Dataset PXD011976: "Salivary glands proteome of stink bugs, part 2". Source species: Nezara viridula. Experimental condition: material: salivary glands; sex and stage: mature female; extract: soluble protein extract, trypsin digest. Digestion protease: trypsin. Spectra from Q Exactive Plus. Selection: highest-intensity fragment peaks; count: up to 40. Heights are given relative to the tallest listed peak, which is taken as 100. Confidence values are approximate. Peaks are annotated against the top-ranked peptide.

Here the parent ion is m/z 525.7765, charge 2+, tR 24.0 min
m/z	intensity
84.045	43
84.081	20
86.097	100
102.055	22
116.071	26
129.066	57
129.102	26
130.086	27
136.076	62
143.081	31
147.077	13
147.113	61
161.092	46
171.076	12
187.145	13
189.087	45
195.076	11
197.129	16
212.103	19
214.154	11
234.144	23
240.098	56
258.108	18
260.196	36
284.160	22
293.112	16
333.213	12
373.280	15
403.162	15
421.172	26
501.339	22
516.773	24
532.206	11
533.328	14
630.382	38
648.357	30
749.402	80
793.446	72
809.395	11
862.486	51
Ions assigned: immonium L/I 86.097; y6 793.446; immonium Y 136.076; y1 147.113; b2-H2O 240.098; immonium E-H2O 84.045; y5 630.382; y2 260.196; y1-NH3 130.086; y1-H2O 129.102; b3 421.172; precursor-H2O^2 516.773; y4 501.339; a1 102.055; immonium K-NH3 84.081; b2 258.108; internal YE 293.112; y3 373.280; b3-H2O 403.162; b4-H2O 532.206
Likeliest peptide: EQYEQILK - secure
Mods: none; Matched intensity: 57%; Bond coverage: 6 of 7; Protein: protein-synthesizing GTPase (NEZAVI_LOCUS170, A0A9P0GYX7); Protein positions: 203-210; Protein's organism: Nezara viridula; Observed mass: 1049.538 Da; Order not shown by the fragments: E1-Q2